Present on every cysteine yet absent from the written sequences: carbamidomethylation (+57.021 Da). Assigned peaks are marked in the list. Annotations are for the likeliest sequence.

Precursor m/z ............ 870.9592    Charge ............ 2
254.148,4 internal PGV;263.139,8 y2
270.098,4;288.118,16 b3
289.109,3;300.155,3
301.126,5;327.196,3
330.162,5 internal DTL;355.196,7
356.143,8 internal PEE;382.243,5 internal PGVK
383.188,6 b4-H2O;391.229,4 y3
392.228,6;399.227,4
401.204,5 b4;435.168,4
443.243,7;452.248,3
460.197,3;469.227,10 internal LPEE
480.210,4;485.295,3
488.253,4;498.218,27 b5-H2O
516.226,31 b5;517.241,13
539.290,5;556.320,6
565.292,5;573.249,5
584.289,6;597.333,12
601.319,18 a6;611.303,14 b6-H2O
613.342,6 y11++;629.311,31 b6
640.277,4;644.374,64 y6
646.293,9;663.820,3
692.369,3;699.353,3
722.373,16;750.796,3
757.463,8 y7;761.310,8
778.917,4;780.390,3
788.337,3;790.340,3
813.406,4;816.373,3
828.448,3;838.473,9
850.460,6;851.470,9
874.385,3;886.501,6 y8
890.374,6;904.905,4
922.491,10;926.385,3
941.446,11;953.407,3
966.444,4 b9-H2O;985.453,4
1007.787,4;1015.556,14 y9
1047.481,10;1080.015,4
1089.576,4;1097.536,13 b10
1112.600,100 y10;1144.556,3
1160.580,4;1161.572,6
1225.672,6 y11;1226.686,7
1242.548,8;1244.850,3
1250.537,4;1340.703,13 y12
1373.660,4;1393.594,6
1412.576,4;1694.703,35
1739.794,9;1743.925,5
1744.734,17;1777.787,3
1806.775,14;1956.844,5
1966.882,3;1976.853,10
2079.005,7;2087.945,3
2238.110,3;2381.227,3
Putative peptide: ADTLDLPEELPGVKPF
Match confidence: 99%
Mods: none; Mass error: +3.3 ppm; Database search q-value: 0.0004; Specificity: one end was not made by the enzyme; Residues the ladder does not order: A1-T3, P11-V13, P15-F16

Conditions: Species of origin: Mus musculus. Conditions of this sample: material: sperm from caudal epididymis; time: 8 weeks old; multiplexed genotypes: Tmem232 knockout and wild type. The proteins were cleaved with trypsin. Instrument for these spectra: timsTOF Pro. Multiply charged fragments may be listed at their singly charged m/z, since the data were charge-deconvoluted.